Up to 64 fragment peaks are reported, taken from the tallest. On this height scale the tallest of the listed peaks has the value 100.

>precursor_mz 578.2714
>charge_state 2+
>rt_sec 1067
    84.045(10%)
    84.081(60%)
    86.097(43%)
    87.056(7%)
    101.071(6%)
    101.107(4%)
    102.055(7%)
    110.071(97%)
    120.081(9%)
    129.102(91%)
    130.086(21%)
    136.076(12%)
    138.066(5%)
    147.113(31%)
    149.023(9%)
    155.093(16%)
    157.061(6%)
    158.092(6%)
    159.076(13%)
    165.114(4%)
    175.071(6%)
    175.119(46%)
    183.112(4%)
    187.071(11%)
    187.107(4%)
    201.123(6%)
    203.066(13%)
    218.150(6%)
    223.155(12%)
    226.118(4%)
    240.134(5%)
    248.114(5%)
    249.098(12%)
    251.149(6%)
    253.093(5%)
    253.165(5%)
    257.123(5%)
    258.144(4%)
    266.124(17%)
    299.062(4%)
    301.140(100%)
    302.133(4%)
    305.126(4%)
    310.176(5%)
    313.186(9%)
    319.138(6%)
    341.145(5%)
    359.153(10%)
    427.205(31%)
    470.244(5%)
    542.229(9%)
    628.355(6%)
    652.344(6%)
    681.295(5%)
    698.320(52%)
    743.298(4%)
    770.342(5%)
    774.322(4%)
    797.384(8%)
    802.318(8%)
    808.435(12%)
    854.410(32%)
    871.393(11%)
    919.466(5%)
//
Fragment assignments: 175.119 y1 +R; 427.205 y3 +HD; 542.229 y4 +D; 698.320 y6 +GV; 797.384 y7 +V; 854.410 y8 +G; 203.066 b2 +SD; 302.133 b3 +V; 359.153 b4 +G; 158.092 y1-NH3; 681.295 y6-NH3; 341.145 b4-H2O; 175.071 a2; 313.186 int(VGVG); 110.071 immonium H
Candidates: {"SDVGVGVDHDR": "confident"}
Mods: none
Elemental formula: C46H74N16O19
Mass error: -2.9 ppm
Explained intensity: 34%
Bonds covered: 7 of 10
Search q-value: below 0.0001
Neutral mass: 1154.528 Da
Residues the ladder does not order: S1-D2, G6-V7, H9-D10

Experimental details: The specimen is from Schistosoma mansoni. Sample conditions: material: male head; time: adult, 45 days after mouse infection; sex: male. Proteins were proteolysed with trypsin.